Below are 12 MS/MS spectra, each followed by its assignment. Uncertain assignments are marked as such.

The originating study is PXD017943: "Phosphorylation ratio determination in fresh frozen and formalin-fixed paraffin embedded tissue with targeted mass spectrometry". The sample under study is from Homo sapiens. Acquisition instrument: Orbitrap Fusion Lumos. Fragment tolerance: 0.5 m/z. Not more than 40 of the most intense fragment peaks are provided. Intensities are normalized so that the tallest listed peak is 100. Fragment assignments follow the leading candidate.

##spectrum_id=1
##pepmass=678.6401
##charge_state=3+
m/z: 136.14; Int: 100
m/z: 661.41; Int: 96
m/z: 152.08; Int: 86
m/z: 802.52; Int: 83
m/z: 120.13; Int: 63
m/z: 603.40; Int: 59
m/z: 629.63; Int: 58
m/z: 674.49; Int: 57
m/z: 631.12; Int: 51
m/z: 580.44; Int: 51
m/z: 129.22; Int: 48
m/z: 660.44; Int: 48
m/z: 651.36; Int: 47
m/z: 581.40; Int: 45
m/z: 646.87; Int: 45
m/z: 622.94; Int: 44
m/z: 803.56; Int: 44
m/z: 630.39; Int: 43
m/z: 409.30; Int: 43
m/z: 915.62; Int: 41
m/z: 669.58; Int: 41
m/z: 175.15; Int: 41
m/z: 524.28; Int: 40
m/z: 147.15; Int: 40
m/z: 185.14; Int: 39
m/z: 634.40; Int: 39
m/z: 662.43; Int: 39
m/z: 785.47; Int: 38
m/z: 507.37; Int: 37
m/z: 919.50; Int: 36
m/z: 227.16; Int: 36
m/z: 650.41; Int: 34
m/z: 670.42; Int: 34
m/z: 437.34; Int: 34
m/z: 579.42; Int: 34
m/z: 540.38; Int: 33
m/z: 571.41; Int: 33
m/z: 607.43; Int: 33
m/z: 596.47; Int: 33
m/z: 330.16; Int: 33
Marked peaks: none
ID: not identified

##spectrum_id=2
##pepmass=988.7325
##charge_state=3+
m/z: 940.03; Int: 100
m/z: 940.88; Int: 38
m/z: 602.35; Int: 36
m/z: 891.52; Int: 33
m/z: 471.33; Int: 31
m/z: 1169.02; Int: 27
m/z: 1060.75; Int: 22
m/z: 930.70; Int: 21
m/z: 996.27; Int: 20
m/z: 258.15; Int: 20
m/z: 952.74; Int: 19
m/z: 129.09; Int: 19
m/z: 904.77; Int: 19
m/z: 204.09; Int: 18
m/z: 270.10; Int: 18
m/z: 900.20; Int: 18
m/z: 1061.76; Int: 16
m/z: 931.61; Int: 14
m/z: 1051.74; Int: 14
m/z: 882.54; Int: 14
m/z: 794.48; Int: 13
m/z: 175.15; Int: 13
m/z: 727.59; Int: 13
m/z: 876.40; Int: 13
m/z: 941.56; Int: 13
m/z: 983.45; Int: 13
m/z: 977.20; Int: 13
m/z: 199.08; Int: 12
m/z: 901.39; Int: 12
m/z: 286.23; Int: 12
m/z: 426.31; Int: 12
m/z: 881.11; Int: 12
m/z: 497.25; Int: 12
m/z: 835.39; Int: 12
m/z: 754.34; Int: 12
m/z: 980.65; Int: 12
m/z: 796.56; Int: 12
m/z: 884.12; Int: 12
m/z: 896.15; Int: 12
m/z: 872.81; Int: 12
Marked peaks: none
ID: not identified

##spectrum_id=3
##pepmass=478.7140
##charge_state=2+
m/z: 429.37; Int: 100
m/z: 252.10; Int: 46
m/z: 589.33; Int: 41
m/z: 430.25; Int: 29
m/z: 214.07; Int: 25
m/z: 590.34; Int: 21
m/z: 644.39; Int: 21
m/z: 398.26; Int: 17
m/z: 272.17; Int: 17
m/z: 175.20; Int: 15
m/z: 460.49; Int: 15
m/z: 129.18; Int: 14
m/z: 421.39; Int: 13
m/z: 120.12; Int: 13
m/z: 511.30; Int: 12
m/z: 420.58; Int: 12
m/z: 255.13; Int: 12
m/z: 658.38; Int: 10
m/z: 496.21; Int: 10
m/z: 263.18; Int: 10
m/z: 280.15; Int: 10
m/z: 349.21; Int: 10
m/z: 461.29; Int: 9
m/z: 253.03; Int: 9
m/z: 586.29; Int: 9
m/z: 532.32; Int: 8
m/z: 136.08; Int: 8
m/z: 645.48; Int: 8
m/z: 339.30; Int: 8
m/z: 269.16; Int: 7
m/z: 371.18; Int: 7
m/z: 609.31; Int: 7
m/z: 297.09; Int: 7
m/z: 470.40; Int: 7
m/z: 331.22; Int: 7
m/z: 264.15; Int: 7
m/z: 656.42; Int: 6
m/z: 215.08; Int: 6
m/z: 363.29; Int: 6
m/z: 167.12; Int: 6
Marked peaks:
- y1, 175.20
- y3, 460.49
- y4, 589.33
- y5-H3PO4, 658.38
- parent-H3PO4 2+, 429.37
- y4 iso1, 590.34
ID: LSS(+79.97)ERER
How sure: toss-up, 55%
Not ruled out: LS(+79.97)SERER (long shot, 20%)

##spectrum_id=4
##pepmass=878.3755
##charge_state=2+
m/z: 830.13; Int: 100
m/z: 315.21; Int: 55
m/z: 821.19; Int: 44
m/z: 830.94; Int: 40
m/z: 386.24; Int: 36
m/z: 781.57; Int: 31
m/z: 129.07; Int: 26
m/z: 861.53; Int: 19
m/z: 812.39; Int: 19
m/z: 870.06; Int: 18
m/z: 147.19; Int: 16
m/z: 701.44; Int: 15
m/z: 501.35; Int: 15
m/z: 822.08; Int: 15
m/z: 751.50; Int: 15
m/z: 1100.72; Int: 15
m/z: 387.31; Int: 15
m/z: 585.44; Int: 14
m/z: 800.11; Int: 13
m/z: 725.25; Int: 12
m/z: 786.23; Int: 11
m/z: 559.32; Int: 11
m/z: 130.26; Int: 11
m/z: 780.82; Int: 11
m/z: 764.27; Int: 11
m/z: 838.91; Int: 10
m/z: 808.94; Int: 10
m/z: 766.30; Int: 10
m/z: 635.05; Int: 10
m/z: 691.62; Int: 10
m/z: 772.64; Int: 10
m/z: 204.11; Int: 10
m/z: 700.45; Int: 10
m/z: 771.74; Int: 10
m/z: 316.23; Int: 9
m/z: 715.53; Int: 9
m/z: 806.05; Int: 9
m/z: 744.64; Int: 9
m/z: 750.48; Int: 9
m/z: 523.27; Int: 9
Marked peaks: none
ID: no confident match

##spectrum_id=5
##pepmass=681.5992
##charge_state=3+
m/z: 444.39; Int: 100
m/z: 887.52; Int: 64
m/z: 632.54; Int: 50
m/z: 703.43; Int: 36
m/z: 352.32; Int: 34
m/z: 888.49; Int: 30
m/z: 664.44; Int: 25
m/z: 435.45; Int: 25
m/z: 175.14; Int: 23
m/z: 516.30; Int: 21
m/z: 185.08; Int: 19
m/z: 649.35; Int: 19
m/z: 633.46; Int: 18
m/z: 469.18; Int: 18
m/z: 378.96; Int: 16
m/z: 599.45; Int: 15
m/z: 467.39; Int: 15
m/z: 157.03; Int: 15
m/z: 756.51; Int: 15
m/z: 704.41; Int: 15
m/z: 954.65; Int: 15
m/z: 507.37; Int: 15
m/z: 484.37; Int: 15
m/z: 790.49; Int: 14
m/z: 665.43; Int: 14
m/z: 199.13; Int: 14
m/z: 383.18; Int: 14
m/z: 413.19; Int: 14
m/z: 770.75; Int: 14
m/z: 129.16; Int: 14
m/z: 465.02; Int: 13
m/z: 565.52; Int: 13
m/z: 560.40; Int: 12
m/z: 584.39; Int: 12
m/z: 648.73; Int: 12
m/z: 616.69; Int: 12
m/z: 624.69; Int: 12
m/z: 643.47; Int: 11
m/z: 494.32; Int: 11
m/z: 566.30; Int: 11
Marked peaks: none
ID: not identified

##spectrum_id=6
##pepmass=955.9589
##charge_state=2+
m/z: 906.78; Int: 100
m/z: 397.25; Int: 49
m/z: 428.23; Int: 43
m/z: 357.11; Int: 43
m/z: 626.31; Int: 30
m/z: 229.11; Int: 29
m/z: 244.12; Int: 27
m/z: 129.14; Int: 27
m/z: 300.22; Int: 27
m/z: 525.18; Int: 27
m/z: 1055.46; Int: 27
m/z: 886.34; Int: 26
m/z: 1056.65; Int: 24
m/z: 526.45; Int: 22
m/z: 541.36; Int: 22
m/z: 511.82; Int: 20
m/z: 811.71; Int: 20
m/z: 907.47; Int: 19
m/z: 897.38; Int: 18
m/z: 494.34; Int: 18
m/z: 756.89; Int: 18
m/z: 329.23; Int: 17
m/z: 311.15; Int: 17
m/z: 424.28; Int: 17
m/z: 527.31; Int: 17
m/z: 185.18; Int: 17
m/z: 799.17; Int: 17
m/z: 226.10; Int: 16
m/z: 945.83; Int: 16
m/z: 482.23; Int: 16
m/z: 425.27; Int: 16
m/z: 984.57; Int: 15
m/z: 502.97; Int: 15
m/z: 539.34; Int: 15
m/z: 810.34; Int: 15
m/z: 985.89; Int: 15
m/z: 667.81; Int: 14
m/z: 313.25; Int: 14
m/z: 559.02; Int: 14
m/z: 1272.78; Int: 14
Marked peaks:
- y2, 244.12
- y4, 482.23
- y7, 810.34
- y8, 897.38
- y10, 1055.46
- b2, 229.11
- b3, 357.11
- b4, 428.23
- b5, 541.36
- y1-H2O, 129.14
- y2-H2O, 226.10
- y9-H3PO4, 886.34
- a3, 329.23
- parent-H3PO4 2+, 906.78
ID: VEQALSEVASSLQSS(+79.97)APK
How sure: toss-up, 60%
Not ruled out: VEQALSEVASSLQS(+79.97)SAPK (long shot, 35%)

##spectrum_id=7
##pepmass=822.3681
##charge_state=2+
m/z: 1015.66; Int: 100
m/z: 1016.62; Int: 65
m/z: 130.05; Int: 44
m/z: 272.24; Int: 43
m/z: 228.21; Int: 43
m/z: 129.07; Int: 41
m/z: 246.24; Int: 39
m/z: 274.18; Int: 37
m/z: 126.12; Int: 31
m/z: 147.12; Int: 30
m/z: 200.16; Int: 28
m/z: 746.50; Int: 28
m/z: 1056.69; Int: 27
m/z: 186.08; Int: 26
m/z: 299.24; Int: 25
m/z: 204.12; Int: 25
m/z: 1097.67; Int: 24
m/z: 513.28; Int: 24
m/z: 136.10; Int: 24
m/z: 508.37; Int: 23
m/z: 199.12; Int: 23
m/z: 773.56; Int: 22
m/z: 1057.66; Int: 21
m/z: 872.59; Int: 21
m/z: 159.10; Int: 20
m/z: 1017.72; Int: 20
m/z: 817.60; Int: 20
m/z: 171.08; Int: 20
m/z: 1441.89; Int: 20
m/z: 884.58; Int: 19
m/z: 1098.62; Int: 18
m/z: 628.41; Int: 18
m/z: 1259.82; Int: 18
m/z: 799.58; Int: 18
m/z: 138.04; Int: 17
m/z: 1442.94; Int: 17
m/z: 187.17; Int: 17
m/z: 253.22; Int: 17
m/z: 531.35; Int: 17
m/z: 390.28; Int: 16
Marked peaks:
- y1, 147.12
- y2, 246.24
- y4, 390.28
- y8, 746.50
- y9, 817.60
- y11, 1015.66
- y11 2+, 508.37
- b2, 274.18
- y1-H2O, 129.07
- y2-H2O, 228.21
- b5-H3PO4, 531.35
- b6-H3PO4, 628.41
- parent-H3PO4 2+, 773.56
- W immonium, 159.10
- y11 iso1, 1016.62
ID: SWSST(+79.97)PTAGGIEGSVK
How sure: toss-up, 50%
Not ruled out: SWS(+79.97)STPTAGGIEGSVK (long shot, 25%); SWSS(+79.97)TPTAGGIEGSVK (long shot, 20%)

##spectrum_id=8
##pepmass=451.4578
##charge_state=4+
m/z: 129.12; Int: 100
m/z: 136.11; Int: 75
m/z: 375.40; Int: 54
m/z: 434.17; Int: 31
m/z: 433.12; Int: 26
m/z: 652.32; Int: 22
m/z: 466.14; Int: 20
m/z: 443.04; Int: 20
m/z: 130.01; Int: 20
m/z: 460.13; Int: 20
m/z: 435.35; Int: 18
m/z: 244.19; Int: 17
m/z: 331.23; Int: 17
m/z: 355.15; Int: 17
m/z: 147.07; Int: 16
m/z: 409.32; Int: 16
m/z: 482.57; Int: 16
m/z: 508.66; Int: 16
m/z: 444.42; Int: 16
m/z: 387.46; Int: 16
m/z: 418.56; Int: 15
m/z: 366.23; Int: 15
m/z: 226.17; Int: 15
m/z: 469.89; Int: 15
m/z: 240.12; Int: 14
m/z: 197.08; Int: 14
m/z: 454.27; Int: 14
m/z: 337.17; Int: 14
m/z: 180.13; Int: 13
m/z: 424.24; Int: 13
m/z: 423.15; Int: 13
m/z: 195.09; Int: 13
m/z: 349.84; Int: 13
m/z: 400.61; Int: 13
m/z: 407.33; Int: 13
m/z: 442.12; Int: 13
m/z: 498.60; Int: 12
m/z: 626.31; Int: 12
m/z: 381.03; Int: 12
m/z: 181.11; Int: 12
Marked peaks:
- y1, 147.07
- y2, 244.19
- y3, 331.23
- y6, 652.32
- y7 2+, 375.40
- b7 2+, 444.42
- y1-H2O, 129.12
- y2-H2O, 226.17
- Y immonium, 136.11
ID: YKEIEHSS(+79.97)PPSHSPK
How sure: likely, 70%
Not ruled out: YKEIEHS(+79.97)SPPSHSPK (long shot, 25%)

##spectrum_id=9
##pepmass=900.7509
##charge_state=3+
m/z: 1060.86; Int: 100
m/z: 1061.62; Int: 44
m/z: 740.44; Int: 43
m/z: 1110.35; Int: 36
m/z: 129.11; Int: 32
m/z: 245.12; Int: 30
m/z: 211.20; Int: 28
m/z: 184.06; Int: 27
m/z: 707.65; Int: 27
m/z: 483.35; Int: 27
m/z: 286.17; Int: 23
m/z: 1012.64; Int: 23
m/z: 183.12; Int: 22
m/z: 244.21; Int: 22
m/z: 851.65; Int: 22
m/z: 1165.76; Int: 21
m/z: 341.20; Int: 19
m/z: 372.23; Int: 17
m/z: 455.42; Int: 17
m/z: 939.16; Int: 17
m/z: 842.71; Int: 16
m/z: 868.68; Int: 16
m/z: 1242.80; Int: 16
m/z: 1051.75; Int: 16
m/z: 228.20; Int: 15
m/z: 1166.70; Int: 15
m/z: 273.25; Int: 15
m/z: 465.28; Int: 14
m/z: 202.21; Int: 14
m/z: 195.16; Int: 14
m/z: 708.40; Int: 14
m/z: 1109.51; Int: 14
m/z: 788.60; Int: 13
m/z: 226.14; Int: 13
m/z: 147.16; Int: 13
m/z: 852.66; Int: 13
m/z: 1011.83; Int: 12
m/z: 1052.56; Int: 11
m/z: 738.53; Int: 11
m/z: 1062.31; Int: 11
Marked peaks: none
ID: unknown

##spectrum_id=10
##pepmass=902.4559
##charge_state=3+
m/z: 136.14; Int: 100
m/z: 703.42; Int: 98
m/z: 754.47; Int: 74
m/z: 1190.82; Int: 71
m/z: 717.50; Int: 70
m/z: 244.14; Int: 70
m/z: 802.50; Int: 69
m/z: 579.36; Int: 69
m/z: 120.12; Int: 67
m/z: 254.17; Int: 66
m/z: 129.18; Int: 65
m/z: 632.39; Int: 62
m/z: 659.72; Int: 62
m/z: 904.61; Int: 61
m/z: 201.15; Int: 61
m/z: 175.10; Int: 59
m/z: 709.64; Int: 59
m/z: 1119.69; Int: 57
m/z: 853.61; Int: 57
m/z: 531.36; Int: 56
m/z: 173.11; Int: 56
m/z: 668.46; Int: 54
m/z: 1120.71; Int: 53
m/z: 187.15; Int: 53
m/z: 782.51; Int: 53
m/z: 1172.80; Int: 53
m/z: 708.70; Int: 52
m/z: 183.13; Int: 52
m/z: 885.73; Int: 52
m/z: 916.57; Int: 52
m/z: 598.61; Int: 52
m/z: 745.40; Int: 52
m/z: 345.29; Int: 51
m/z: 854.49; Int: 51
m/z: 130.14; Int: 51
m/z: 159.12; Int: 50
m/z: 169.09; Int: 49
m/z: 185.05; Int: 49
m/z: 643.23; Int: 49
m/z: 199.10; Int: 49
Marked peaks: none
ID: not identified

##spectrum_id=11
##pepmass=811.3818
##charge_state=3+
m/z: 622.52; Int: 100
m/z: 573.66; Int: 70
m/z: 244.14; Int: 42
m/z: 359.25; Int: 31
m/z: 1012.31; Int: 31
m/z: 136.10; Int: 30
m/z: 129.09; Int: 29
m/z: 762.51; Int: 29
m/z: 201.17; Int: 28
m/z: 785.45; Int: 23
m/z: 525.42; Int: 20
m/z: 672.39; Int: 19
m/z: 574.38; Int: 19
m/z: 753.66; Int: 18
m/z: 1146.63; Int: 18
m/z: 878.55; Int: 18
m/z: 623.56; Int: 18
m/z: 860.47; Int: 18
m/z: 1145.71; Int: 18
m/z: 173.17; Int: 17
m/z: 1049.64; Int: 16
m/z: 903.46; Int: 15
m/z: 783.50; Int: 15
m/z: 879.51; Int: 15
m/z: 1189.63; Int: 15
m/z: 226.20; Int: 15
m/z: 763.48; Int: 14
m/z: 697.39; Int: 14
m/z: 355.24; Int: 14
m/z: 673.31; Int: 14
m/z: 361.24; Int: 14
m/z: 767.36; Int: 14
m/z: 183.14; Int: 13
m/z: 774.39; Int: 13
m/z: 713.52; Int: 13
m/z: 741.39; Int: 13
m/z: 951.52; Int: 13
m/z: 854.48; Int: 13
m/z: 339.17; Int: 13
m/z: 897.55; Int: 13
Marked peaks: none
ID: unassigned

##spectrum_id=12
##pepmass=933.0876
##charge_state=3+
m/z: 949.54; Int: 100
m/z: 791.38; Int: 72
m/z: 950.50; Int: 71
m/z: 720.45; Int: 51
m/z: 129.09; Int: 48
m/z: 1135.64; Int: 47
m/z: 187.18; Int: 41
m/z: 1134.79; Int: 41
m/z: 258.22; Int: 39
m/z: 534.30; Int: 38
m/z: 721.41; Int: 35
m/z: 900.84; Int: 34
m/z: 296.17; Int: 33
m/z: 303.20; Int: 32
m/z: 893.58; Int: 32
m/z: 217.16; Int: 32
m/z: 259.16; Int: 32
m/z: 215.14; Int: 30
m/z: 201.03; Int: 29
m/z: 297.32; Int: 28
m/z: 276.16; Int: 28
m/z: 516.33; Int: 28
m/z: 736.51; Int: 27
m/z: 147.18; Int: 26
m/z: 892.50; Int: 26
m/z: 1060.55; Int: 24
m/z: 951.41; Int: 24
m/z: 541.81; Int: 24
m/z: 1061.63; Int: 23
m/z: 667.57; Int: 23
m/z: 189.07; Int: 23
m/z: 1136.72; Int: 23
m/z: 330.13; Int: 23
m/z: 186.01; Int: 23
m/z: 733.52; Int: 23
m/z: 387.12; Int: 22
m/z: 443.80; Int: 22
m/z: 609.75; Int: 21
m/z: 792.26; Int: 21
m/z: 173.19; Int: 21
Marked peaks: none
ID: not identified